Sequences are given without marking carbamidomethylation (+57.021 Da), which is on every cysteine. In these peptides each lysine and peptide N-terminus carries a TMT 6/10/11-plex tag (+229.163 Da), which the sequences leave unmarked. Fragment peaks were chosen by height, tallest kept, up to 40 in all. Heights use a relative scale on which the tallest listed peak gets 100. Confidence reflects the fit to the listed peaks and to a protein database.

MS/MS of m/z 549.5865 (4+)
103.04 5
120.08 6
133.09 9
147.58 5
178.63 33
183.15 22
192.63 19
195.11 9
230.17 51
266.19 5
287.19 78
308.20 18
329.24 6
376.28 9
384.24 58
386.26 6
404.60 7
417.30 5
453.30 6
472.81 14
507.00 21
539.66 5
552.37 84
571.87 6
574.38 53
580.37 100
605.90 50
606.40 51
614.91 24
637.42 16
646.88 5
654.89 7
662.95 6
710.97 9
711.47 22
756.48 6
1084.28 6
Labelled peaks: 376.28 y1; 574.38 y3; 654.89 y7²⁺; 287.19 b1; 384.24 b2; 580.37 b4; 756.48 y5-H3PO4; 605.90 y7-H3PO4²⁺; 710.97 y9-H3PO4²⁺; 453.30 a3; 552.37 a4; 195.11 int(PP); 308.20 int(PPL); 230.17 whole tag; 606.40 y7-H3PO4²⁺ 13C
Proposed sequence: GPPVPPLPKVT[+79.9663]PTK
Match probability: 99%
Calculated mass: 2194.3099 Da | Mass error: +3.2 ppm | Explained intensity: 70% | Backbone bonds with an ion: 6 of 13 | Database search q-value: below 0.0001 | Precursor neutral mass: 2194.317 Da | Residues the ladder does not order: P3-V4, P5-L7, P8-T11, P12-T13

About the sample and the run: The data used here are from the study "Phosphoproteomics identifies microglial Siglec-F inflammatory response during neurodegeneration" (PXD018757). Material from Mus musculus was analysed. Conditions of this sample: method: TMT labelled, phosphopeptide enrichment, LC-MS/MS. Digest: trypsin. Fragmentation = HCD.